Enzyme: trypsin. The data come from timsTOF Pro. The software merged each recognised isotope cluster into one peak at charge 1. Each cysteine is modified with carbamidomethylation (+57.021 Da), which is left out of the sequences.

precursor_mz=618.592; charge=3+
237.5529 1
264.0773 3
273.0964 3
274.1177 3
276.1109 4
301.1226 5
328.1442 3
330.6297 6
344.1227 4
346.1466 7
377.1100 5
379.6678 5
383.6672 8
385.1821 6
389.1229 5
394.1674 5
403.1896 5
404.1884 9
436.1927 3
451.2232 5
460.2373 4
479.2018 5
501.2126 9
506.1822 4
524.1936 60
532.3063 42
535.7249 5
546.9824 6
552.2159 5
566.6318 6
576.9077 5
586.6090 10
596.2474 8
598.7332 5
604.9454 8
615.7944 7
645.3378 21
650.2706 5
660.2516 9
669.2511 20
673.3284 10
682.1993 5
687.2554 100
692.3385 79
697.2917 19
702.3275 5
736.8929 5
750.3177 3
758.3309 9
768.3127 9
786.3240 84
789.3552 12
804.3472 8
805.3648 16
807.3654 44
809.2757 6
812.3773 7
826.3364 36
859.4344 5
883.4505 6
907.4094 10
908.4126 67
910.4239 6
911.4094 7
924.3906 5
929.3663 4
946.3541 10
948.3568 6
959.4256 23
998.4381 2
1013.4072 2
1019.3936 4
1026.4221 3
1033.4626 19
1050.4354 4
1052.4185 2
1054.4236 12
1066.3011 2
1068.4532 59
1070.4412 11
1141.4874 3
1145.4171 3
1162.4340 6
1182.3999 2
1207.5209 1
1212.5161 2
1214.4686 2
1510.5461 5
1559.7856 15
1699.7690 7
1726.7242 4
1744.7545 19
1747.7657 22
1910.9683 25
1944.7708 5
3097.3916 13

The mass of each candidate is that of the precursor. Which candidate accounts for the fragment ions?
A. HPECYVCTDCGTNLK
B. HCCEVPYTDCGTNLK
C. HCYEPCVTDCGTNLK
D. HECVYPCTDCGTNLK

Candidate A.

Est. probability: 0.99
Peak identities: 346.1466 b3-H2O, 377.1100 int CTD, 404.1884 y7^2, 506.1822 b4-H2O, 524.1936 b4, 532.3063 y5, 552.2159 int ECYV, 669.2511 b5-H2O, 687.2554 b5, 692.3385 y6, 758.3309 a6, 768.3127 b6-H2O, 786.3240 b6, 789.3552 y7-H2O, 807.3654 y7, 908.4126 y8, 946.3541 b7, 1050.4354 y9-H2O, 1068.4532 y9, 1162.4340 b9